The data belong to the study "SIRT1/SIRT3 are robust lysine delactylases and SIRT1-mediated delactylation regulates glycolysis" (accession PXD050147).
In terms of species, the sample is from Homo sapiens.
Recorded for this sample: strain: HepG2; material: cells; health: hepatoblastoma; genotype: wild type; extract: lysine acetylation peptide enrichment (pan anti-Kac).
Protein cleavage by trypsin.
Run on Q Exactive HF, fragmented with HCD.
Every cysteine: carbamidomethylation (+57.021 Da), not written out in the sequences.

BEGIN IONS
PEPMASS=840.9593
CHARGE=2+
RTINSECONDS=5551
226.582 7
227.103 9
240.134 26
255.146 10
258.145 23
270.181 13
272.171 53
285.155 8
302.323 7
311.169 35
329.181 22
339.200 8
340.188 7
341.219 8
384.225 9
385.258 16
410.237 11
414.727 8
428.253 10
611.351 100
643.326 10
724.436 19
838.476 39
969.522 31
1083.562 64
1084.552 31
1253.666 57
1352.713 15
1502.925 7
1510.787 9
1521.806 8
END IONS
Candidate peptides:
#1 AVSAVK[+42.0106]NMNLPEIPR: confident
Molecular formula: C73H125N21O22S; Precursor error: +0.7 ppm; Bond coverage: 11 of 14; Precursor neutral mass: 1679.904 Da
Peak annotations:
  611.351 y5
  1083.562 y9
  1253.666 y10
  272.171 y2
  838.476 y7
  311.169 b4-H2O
  969.522 y8
  240.134 b3-H2O
  258.145 b3
  329.181 b4
  724.436 y6
  385.258 y3
  270.181 int. VK[+42.0106]
  410.237 b5-H2O
  255.146 y2-NH3
  428.253 b5
  227.103 int. PE
  1510.787 y13
  384.225 int. VK[+42.0106]N
  285.155 int. K[+42.0106]N
  341.219 int. AVK[+42.0106]
  340.188 int. LPE